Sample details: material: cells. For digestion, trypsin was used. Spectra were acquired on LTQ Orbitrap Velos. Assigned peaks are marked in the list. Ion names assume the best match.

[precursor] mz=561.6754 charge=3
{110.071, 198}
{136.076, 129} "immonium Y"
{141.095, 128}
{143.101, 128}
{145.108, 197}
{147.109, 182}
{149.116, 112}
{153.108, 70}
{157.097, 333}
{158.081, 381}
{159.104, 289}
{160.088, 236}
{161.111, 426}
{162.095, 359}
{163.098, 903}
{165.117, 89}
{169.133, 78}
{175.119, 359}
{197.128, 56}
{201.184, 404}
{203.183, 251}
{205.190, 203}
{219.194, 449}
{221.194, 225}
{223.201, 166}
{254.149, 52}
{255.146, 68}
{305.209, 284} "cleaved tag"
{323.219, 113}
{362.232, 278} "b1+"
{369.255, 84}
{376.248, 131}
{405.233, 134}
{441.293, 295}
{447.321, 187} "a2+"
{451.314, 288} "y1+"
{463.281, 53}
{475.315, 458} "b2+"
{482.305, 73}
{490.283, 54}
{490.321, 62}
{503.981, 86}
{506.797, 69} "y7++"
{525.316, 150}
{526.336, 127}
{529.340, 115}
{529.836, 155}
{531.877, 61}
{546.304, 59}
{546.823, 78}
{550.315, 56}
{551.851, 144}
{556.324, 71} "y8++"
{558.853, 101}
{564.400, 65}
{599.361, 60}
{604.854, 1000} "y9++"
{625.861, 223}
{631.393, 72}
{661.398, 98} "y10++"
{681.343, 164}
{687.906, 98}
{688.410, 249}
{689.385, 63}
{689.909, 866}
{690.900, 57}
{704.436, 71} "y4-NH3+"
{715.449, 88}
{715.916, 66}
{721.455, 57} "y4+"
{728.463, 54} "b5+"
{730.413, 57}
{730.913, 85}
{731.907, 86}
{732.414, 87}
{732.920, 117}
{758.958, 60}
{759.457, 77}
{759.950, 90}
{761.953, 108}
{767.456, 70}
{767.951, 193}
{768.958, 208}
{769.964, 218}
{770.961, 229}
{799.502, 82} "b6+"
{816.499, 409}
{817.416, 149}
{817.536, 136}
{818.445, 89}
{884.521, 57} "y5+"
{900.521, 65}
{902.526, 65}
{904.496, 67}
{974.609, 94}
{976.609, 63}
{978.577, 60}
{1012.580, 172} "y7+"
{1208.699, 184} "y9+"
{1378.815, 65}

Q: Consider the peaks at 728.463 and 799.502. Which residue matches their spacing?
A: With a residue mass of 71.037, alanine (A) matches the gap of 71.039.

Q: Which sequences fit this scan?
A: (+304.21)-GLPVGAYGGRK(+304.21) (99%)

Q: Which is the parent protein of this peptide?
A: glutamate-1-semialdehyde 2,1-aminomutase (PTTT1_LOCUS9835, A0A8J9S1V9), residues 257 to 267.

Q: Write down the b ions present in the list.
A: b1, b2, b5 and b6.

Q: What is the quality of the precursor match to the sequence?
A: The expected m/z is 561.6769, making the error -2.7 ppm.

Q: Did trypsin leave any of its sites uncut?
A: Uncut after R10; total 1.